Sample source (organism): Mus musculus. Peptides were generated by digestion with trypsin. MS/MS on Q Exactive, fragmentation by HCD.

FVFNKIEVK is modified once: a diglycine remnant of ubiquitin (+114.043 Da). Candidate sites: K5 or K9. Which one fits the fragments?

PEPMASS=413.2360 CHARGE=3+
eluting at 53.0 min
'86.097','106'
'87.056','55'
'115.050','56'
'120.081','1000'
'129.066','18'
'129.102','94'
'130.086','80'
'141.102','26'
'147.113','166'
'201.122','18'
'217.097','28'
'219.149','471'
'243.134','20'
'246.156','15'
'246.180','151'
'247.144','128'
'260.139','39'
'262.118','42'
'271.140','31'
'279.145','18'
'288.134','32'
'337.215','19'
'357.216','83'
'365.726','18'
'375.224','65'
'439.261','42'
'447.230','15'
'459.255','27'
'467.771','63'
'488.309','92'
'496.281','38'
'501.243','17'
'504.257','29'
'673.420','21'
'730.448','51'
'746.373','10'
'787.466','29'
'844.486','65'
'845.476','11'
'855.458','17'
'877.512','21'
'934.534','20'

The modification sits at K5, so the peptide is FVFNK(+114.04)IEVK. What is seen for y(1)+ at 147.113, y(2)+ at 246.180 and y(4)+ at 488.309 fits K5 and does not fit K9.

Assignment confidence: firm
Peaks accounted for:
y(1)+	147.11
y(2)+	246.18
y(3)+	375.22
y(4)+	488.31
y(5)+	730.45
y(5)++	365.73
y(6)+	844.49
y(7)++	496.28
b(2)+	247.14
y(1)-H2O+	129.10
y(1)-NH3+	130.09
y(3)-H2O+	357.22
a(2)+	219.15
int(IE)	243.13
int(FN)	262.12
int(FNK(+114.04))	504.26
L/I immonium	86.10
N immonium	87.06
F immonium	120.08